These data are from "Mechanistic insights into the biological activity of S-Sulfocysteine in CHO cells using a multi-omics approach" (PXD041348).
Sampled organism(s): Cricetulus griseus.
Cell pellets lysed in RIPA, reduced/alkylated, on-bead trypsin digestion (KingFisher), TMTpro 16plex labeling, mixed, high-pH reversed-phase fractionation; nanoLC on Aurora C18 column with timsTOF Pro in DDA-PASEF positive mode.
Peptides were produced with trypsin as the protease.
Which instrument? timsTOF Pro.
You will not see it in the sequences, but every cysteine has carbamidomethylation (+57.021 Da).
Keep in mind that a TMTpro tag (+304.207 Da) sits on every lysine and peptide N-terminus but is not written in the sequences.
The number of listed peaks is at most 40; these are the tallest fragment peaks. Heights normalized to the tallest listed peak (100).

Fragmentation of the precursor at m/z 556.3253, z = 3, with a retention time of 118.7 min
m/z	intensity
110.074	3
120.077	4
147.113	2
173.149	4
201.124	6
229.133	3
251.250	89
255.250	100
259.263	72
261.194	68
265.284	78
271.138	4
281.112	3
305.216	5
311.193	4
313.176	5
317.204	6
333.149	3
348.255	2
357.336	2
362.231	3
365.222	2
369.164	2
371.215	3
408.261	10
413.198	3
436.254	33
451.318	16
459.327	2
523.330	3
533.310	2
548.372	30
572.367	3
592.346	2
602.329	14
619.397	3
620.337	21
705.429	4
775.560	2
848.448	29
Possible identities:
1) MPSLDISAPK [0.99]
Formula: C62[13C]14H129N13[15N]4O21S; Calculated mass: 1665.9621 Da; Error: -4.8 ppm; Explained intensity: 25%; Bonds covered: 6 of 9; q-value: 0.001; Measured neutral mass: 1665.954 Da; Residues the ladder does not order: L4-D5, I6-A8
Peak assignments:
110.074	3	unknown
120.077	4	unknown
147.113	2	unknown
173.149	4	unknown
201.124	6	unknown
229.133	3	unknown
251.250	89	unknown
255.250	100	unknown
259.263	72	unknown
261.194	68	unknown
265.284	78	unknown
271.138	4	unknown
281.112	3	unknown
305.216	5	whole tag
311.193	4	unknown
313.176	5	unknown
317.204	6	unknown
333.149	3	unknown
348.255	2	unknown
357.336	2	unknown
362.231	3	unknown
365.222	2	unknown
369.164	2	unknown
371.215	3	unknown
408.261	10	a1
413.198	3	unknown
436.254	33	b1
451.318	16	y1
459.327	2	unknown
523.330	3	unknown
533.310	2	b2
548.372	30	y2
572.367	3	unknown
592.346	2	a3
602.329	14	b3-H2O
619.397	3	unknown
620.337	21	b3
705.429	4	unknown
775.560	2	unknown
848.448	29	b5